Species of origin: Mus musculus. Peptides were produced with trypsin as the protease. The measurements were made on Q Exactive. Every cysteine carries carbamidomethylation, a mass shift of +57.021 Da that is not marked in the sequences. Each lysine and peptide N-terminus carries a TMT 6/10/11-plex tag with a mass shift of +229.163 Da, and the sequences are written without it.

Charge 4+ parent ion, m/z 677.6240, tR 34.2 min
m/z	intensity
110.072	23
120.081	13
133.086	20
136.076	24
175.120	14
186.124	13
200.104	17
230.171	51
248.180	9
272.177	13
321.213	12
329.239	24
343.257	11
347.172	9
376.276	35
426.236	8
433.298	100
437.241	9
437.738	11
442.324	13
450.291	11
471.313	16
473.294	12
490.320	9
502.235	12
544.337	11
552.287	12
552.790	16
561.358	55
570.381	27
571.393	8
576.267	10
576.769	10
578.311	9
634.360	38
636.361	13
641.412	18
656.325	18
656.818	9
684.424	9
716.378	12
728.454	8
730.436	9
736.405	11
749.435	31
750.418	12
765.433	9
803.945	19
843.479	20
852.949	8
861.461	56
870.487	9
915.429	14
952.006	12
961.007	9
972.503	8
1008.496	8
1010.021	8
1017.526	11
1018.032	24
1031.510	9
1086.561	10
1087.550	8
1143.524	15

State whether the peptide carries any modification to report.
Nope.

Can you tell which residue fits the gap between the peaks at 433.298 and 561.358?
Difference 128.060, in line with glutamine (Q) (residue mass 128.059).

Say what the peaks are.
y(1) +K (376.276), y(2) +G (433.298), y(3) +Q (561.358), b(1) +L (343.257), b(2) +Q (471.313), b(3) +V (570.381), b(4) +A (641.412), b(5) +S (728.454), b(6) +D (843.479), b(8) +EN (1086.561), b(10)²⁺ +YK (803.945), b(11)²⁺ +D (861.461), b(14)²⁺ +PTN (1017.526), y(3)-NH3 (544.337), b(11)-NH3²⁺ (852.949), b(13)-NH3²⁺ (952.006), internal PTNL (426.236), internal KD (473.294), Y immonium (136.076), cleaved tag (230.171), b(14)²⁺ M+1 (1018.032)

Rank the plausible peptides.
#1 LQVASDENYKDPTNLQGK (secure, 99%)